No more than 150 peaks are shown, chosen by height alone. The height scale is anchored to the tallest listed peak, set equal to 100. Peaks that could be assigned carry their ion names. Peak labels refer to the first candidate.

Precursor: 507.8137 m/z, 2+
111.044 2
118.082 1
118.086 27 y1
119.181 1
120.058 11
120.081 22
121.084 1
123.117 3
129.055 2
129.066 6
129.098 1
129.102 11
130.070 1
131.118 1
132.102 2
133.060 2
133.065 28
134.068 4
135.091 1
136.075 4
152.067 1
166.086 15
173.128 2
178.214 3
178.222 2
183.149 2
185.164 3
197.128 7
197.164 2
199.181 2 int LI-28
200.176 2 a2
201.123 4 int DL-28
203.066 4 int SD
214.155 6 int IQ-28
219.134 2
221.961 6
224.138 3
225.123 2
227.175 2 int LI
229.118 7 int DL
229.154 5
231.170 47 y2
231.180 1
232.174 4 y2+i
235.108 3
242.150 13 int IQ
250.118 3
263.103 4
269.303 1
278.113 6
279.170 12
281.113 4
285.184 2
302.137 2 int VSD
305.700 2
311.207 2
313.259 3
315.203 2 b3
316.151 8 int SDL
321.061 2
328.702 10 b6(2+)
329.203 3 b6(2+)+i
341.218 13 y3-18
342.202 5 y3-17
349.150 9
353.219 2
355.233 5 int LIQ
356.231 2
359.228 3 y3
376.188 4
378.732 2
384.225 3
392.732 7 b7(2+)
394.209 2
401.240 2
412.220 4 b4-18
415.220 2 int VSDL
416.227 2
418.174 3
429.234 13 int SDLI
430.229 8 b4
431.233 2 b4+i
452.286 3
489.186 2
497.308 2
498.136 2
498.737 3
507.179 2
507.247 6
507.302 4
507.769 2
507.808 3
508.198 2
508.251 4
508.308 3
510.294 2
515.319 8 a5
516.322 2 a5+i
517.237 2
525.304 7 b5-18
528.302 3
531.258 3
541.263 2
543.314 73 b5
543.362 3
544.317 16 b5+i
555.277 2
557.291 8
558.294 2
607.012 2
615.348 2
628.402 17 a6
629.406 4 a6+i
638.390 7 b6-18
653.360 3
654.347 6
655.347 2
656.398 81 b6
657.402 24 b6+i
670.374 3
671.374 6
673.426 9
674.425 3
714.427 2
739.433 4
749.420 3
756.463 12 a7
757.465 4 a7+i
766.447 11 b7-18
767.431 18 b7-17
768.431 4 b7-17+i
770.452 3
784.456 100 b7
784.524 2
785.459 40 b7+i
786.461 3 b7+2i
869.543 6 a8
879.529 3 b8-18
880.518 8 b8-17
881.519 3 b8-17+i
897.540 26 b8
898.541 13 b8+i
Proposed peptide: KVSDLIQLV (almost certain, 99%)
Mods: none
Calculated mass: 1013.6121 Da
Precursor mass error: +0.7 ppm
Matched intensity: 67%
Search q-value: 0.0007
Source protein: CDK5 regulatory subunit-associated protein 2 (CDK5RAP2, Q96SN8)
Protein positions: 656-664
Species: Homo sapiens
Observed mass: 1013.613 Da
Residues the ladder does not order: K1-S3

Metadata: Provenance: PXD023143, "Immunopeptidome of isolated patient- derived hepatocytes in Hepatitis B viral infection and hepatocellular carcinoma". Taxonomy: Homo sapiens. Sample details: extract: HLA-I bound peptides (immunoprecipitation). Which protease was used? None; the peptides were measured undigested. These are HCD spectra acquired on Orbitrap Fusion Lumos.